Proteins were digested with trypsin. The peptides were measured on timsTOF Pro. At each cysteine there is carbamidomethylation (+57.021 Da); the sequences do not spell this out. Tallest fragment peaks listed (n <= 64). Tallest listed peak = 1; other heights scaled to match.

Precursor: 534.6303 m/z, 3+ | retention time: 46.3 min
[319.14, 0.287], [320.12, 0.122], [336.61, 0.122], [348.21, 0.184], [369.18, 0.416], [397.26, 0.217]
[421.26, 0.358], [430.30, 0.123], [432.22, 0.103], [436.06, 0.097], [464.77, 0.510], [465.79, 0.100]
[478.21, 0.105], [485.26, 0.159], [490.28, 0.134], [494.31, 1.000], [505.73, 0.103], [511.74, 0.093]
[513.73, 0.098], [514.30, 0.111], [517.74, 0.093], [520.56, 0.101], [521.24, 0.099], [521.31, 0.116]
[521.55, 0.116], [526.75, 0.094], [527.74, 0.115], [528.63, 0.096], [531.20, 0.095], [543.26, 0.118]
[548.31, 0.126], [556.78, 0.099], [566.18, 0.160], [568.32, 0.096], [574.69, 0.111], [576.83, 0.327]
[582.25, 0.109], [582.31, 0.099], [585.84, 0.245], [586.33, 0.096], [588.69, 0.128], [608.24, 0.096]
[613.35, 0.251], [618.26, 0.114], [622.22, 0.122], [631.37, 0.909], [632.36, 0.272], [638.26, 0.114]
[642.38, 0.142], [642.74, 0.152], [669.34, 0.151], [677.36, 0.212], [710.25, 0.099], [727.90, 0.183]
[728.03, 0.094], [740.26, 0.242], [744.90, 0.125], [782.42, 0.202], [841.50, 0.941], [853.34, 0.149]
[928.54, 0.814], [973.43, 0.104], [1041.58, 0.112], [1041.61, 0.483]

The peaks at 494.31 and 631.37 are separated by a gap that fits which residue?
A gap of 137.06 fits histidine (H), residue mass 137.06.

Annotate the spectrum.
{"319.14": "b3", "348.21": "PIH internal", "397.26": "y3", "421.26": "y7²⁺", "432.22": "b4", "464.77": "y8²⁺", "485.26": "IHPH internal", "494.31": "y4", "521.31": "y9²⁺", "528.63": "precursor-H2O³⁺", "543.26": "b5-H2O", "576.83": "y10-H2O²⁺", "582.31": "PIHPH internal", "585.84": "y10²⁺", "631.37": "y5", "642.38": "y11²⁺", "727.90": "y13²⁺", "841.50": "y7", "928.54": "y8", "1041.61": "y9"}

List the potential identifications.
FGNLEISPIHPHLK
Assignment confidence: secure, 99%
Alternative assignments: n/a

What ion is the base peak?
The ion at m/z 494.31 is y4, corresponding to the last 4 residues (PHLK), charge 1+.

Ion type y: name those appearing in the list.
y3, y4, y5, y7, y8, y9, y10, y11 and y13.